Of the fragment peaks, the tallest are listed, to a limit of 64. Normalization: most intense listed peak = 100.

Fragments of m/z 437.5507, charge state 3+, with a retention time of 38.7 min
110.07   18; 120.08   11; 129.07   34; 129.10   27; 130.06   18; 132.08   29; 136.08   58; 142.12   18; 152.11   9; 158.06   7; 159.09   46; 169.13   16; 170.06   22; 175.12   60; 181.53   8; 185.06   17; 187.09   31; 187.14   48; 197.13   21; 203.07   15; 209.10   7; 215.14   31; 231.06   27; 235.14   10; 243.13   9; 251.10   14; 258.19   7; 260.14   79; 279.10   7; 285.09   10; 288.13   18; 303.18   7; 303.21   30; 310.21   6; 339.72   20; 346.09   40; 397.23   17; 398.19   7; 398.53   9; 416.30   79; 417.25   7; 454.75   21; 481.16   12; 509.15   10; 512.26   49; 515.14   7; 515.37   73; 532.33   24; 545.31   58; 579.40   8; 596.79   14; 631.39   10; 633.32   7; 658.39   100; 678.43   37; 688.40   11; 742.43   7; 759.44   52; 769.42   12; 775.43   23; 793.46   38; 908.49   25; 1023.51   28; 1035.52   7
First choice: TWDDDYVLKR - 99%
PTMs: none
Chemical formula: C59H87N15O19
Calculated mass: 1309.6303 Da
Precursor error: +0.0 ppm
Explained intensity: 51%
Protein: E3 ubiquitin-protein ligase HECTD1 (HECTD1, Q9ULT8)
Position in protein: 1760-1769
Observed mass: 1309.630 Da
What each peak is:
110.07   18 "?"; 120.08   11 "?"; 129.07   34 "?"; 129.10   27 "?"; 130.06   18 "?"; 132.08   29 "?"; 136.08   58 "imm. Y"; 142.12   18 "?"; 152.11   9 "?"; 158.06   7 "?"; 159.09   46 "imm. W"; 169.13   16 "?"; 170.06   22 "?"; 175.12   60 "y1"; 181.53   8 "?"; 185.06   17 "?"; 187.09   31 "?"; 187.14   48 "?"; 197.13   21 "?"; 203.07   15 "internal-DD-CO"; 209.10   7 "?"; 215.14   31 "?"; 231.06   27 "internal-DD"; 235.14   10 "?"; 243.13   9 "?"; 251.10   14 "internal-DY-CO"; 258.19   7 "y4(2+)"; 260.14   79 "a2"; 279.10   7 "internal-DY"; 285.09   10 "?"; 288.13   18 "b2"; 303.18   7 "?"; 303.21   30 "y2"; 310.21   6 "?"; 339.72   20 "y5(2+)"; 346.09   40 "internal-DDD"; 397.23   17 "y6(2+)"; 398.19   7 "?"; 398.53   9 "?"; 416.30   79 "y3"; 417.25   7 "?"; 454.75   21 "y7(2+)"; 481.16   12 "?"; 509.15   10 "internal-DDDY"; 512.26   49 "y8(2+)"; 515.14   7 "?"; 515.37   73 "y4"; 532.33   24 "?"; 545.31   58 "?"; 579.40   8 "?"; 596.79   14 "y9-NH3(2+)"; 631.39   10 "?"; 633.32   7 "?"; 658.39   100 "?"; 678.43   37 "y5"; 688.40   11 "?"; 742.43   7 "?"; 759.44   52 "?"; 769.42   12 "?"; 775.43   23 "?"; 793.46   38 "y6"; 908.49   25 "y7"; 1023.51   28 "y8"; 1035.52   7 "?"

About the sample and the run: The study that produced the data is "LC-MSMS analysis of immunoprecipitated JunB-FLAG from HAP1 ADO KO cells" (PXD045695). The sample was sourced from Homo sapiens. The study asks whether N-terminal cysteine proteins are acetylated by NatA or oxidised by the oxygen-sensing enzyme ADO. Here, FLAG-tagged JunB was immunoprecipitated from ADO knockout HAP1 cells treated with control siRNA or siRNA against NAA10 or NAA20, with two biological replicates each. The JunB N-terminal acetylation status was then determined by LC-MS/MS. Sample details: strain: HAP1; material: cells; genotype: ADO knockout, transfected with JUNB-FLAG plasmid; health: chronic myelogenous leukemia derived cell line; treatment: non-targeting control siRNA; dose: 25 nM siRNA; medium: IMDM; extract: JUNB-FLAG immunoprecipitation (Flag-Trap), Arg-C digest. The mass spectrometer used was Orbitrap Eclipse, with HCD as the fragmentation method.